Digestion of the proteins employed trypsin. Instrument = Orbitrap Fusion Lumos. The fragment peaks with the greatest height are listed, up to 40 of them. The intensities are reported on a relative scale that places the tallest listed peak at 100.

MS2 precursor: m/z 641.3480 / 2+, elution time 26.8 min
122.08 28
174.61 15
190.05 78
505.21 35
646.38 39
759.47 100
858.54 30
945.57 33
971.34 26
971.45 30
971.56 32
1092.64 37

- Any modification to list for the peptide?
  Yes. Present: acetylation on the N-terminus and oxidation on M1.

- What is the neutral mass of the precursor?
  In daltons, 1280.681, from (m/z − 1.00728) × 2.

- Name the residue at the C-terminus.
  Lysine [K].

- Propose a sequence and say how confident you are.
  (ac)-M(ox)FSVLGSNIKK (confidence 99%)

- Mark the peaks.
  190.05: b1; 505.21: b4-H2O; 646.38: y6; 759.47: y7; 858.54: y8; 945.57: y9; 1092.64: y10

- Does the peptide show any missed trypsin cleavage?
  The missed-cleavage count is 1, with no cut after K10.

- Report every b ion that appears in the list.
  b1.

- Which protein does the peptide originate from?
  Uncharacterized protein (SS50377_12152, V6LU39), residues 1 to 11.